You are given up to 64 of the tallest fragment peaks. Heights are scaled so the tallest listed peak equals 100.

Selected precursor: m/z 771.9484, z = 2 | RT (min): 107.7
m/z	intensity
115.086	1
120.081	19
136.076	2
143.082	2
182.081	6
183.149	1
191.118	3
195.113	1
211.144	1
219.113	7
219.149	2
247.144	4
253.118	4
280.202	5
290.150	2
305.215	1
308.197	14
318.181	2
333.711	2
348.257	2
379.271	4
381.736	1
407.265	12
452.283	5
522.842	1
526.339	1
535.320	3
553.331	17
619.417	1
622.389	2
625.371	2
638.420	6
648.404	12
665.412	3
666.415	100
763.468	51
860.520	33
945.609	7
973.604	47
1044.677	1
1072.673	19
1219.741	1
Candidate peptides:
- [TMTpro]-FTLPPLVFAAY (99%)
Monoisotopic mass: 1541.8818 Da
Precursor mass error: +0.3 ppm
Matched intensity: 94%
Backbone bonds with an ion: 10 of 10
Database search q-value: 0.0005
Source protein: Vacuolar protein sorting-associated protein 35 (Vps35, A0A8I6AI89)
Protein positions: 527-537
Cleavage: one end was not made by the enzyme
Residues whose order the peaks leave open: none
Peak assignments:
115.086	1	internal AA-28
120.081	19	imm. F
136.076	2	imm. Y
143.082	2	internal AA
182.081	6	y1
183.149	1	internal LP-28
191.118	3	internal FA-28
195.113	1	internal PP
211.144	1	internal LP
219.113	7	internal FA
219.149	2	internal VF-28
247.144	4	internal VF
253.118	4	y2
280.202	5	n/a
290.150	2	internal FAA
305.215	1	tag ion
308.197	14	internal LPP
318.181	2	internal VFA
333.711	2	n/a
348.257	2	n/a
379.271	4	n/a
381.736	1	n/a
407.265	12	internal PPLV
452.283	5	b1
522.842	1	n/a
526.339	1	n/a
535.320	3	b2-18
553.331	17	b2
619.417	1	n/a
622.389	2	n/a
625.371	2	internal PPLVFA
638.420	6	a3
648.404	12	b3-18
665.412	3	n/a
666.415	100	b3
763.468	51	b4
860.520	33	b5
945.609	7	a6
973.604	47	b6
1044.677	1	a7
1072.673	19	b7
1219.741	1	b8

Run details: The sample is from Rattus norvegicus. Sample details: material: hippocampus; time: aged (70 weeks old at start); tmt mix: ethanol gavage and water gavage rats; fraction: 3. Digestion protease: trypsin. The peptides were measured on Q Exactive HF.